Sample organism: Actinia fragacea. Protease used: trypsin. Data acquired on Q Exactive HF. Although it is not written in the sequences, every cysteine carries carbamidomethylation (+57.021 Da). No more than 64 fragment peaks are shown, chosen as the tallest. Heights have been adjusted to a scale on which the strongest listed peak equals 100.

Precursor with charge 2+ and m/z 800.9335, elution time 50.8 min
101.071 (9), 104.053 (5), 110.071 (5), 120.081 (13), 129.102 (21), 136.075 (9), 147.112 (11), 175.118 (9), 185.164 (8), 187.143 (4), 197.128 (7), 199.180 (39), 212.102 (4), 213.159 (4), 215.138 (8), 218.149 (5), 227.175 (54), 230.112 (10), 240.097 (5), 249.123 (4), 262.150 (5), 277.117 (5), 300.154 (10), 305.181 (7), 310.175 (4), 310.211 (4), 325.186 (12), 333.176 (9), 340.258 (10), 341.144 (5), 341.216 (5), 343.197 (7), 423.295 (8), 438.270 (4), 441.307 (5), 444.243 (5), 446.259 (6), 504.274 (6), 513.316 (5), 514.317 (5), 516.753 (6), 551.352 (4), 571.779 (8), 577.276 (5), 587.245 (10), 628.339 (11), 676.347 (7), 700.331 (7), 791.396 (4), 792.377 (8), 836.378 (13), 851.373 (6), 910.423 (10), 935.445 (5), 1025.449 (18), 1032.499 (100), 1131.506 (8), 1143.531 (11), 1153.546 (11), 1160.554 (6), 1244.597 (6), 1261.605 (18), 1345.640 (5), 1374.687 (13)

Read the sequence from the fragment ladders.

Precursor m/z = 800.9335, charge = 2+, neutral mass = 1599.852 Da.

y ladder as read from the C-terminus, with water plus a proton (19.018) as the base:
y1 147.112: +128.094 = K
y? 333.176: +186.064 = maybe W, or A + D, or E + G; order not shown
y? 446.259: +113.083 = L/I
y? 676.347: +230.088 = maybe E + T; order not shown
y? 836.378: +160.031 = C(+57.02)
y? 935.445: +99.067 = V
y? 1032.499: +97.054 = P
y? 1160.554: +128.055 = Q
y? 1261.605: +101.051 = T
y? 1374.687: +113.082 = L/I
Subtract the last y ion from the whole peptide (MH+): 226.17 = a gap consistent with L/I + L/I

Series: b; read from: N-terminus; start: a proton (1.007):
b2 227.175: +226.168 = a gap consistent with L/I + L/I
b3 340.258: +113.083 = L/I
b4 441.307: +101.049 = T

The steps fix [226.168]LTQPVC[230.088]L[186.064]K, where a mass stands for residues that they leave open. Leu and Ile weigh the same, so both are written L.

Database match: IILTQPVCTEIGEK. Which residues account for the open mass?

- II: calculated 226.168, observed 226.168
- TE: calculated 230.090, observed 230.088
- GE: calculated 186.064, observed 186.064
Total: 1599.854 Da calculated, 1599.852 Da from the precursor.

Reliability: confident
Fragment matches:
y1 147.112
y3 333.176
y4 446.259
y6 676.347
y7 836.378
y8 935.445
y9 1032.499
y9^2+ 516.753
y10 1160.554
y11 1261.605
y12 1374.687
b2 227.175
b3 340.258
b4 441.307
y1-H2O 129.102
y10-NH3 1143.531
y10-H2O^2+ 571.779
b4-H2O 423.295
b5-H2O 551.352
a2 199.180
int LT-CO 187.143
int PV 197.128
int TQ-H2O 212.102
int LT 215.138
int TQ 230.112
int EIG 300.154
int QPV 325.186
int LTQ 343.197
int PVCTE 587.245
int PVCTEI 700.331
Q immonium 101.071